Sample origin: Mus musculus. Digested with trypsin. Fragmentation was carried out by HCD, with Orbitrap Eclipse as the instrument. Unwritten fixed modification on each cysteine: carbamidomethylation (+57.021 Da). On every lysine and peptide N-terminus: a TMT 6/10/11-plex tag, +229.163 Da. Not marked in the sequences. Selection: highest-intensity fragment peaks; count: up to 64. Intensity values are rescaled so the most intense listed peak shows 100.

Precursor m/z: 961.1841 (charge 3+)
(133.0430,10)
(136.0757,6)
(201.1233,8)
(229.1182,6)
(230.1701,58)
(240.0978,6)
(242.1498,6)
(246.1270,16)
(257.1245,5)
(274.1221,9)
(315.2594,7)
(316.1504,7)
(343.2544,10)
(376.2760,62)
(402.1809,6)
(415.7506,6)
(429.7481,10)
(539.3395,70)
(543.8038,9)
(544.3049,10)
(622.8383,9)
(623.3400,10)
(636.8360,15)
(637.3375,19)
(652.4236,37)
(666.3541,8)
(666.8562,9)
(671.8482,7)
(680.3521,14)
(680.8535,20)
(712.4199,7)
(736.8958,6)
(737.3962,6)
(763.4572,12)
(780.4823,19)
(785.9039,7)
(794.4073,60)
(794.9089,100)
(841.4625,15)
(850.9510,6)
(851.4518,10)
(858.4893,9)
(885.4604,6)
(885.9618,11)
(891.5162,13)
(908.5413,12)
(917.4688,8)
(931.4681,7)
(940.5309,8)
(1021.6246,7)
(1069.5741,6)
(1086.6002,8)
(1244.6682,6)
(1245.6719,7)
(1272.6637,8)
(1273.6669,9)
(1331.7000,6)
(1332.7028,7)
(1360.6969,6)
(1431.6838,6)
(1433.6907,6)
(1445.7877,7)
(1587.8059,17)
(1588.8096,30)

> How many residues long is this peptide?
Length: 20 residues.

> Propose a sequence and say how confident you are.
ITREEVEGESLDLCLQQLYK
Chance of being right: 99%
Runners-up: none

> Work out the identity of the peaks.
794.91: b12 2+ iso1
539.34: y2
376.28: y1
794.41: b12 2+
230.17: whole tag
652.42: y3
1588.81: b12 iso1
680.85: b10 2+ iso1
637.34: b9 2+ iso1
780.48: y4
1587.81: b12
246.13: int(LC-CO)
636.84: b9 2+
841.46: b5-NH3
680.35: b10 2+
891.52: y5-NH3
908.54: y5
763.46: y4-NH3
544.30: b7 2+ iso1
133.04: imm(C(cam))
343.25: b1
851.45: b13 2+ iso1
429.75: b5 2+
543.80: b7 2+
1273.67: b9 iso1
274.12: int(LC)
858.49: b5
1272.66: b9
1086.60: b7
201.12: int(SL)
940.53: b6-NH3
315.26: a1
712.42: b4-NH3
1245.67: a9 iso1
1021.62: y6
316.15: int(SLD)
242.15: int(LQ)
1244.67: a9
737.40: b11 2+ iso1
850.95: b13 2+
136.08: imm(Y)
736.90: b11 2+
402.18: int(CLQ)
1069.57: b7-NH3
229.12: int(EV)
257.12: int(QQ)

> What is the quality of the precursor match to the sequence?
Error in ppm: -0.1 (calculated m/z 961.1842).

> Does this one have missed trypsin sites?
Cleavage did not occur after R3; the total is 1.